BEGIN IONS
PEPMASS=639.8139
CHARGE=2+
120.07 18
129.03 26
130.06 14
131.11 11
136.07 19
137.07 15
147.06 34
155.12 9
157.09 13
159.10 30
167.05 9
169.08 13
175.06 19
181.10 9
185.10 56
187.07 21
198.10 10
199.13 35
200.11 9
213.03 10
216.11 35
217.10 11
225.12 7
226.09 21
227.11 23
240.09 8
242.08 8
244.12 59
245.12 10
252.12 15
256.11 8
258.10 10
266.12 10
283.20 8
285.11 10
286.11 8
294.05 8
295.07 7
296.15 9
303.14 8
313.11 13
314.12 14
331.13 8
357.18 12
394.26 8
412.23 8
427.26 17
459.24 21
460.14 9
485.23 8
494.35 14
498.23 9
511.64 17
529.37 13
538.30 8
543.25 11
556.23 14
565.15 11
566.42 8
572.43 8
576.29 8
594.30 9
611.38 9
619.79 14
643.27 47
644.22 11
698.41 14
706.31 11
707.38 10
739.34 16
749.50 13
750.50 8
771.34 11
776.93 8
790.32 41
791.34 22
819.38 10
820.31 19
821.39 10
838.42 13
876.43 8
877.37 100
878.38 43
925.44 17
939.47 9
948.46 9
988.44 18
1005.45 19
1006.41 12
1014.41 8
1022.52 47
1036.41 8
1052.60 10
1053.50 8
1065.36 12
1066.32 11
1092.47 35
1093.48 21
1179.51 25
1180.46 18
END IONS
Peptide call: VSSQSFSEIER[Label:13C(6)15N(4)]
Certainty: 99%
Modified residues: a heavy SILAC label on R11 | Calculated monoisotopic mass: 1277.6127 Da | Mass error: +0.4 ppm | Cleavages seen: 10 of 10 | Taxon: Homo sapiens | Observed mass: 1277.613 Da
Peak identities:
* 120.07 = imm F
* 159.10 = a2
* 167.05 = y1-H2O
* 169.08 = b2-H2O
* 185.10 = y1
* 187.07 = b2
* 256.11 = b3-H2O
* 296.15 = y2-H2O
* 314.12 = y2
* 427.26 = y3
* 556.23 = y4
* 643.27 = y5
* 644.22 = y5 M+1
* 706.31 = b7-NH3
* 790.32 = y6
* 791.34 = y6 M+1
* 877.37 = y7
* 878.38 = y7 M+1
* 988.44 = y8-NH3
* 1005.45 = y8
* 1006.41 = y8 M+1
* 1092.47 = y9
* 1093.48 = y9 M+1
* 1179.51 = y10
* 1180.46 = y10 M+1

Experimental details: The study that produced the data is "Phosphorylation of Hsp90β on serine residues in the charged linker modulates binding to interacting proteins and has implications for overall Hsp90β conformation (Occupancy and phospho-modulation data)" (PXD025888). The sample is from Homo sapiens. Instrument = Orbitrap Fusion. Fragments were measured at unit resolution, so match them within 0.5 m/z.